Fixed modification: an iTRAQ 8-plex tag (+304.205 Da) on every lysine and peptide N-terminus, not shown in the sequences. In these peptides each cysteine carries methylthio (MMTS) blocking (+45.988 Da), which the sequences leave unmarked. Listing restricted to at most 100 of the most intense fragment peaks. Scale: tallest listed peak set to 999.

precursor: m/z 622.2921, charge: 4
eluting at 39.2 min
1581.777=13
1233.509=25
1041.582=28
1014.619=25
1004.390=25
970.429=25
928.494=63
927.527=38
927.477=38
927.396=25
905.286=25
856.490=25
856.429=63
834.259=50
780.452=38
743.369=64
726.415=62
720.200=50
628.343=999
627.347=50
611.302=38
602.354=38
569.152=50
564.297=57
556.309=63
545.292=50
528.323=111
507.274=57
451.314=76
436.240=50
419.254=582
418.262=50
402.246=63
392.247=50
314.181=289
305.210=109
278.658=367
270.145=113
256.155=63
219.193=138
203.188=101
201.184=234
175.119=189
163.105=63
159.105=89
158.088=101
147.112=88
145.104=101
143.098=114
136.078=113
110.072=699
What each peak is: 175.119 = y1+ +R, 402.246 = y3+ +VQ, 628.343 = y5+ +PE, 743.369 = y6+ +D, 927.477 = y8+ +AI, 419.254 = b1+ +N, 556.309 = b2+ +H, 278.658 = b2++, 627.347 = b3+ +A, 314.181 = b3++, 726.415 = b4+ +V, 270.145 = b2-NH3++, 528.323 = a2+, 110.072 = imm. H, 305.210 = intact tag
Interpretation: NHAVVCQGCHNAIDPEVQR (0.99)
Mods: only the fixed ones
Calculated mass: 2485.1390 Da
Backbone bonds with an ion: 9 of 18
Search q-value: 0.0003
From protein: Testin (TES, Q9UGI8)
Protein's organism: Homo sapiens

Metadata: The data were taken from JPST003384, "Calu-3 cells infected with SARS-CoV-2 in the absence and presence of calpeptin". Taxonomy: Homo sapiens. Conditions of this sample: strain: Calu-3; material: cells. Protein digestion was performed with trypsin. Measured on TripleTOF 5600.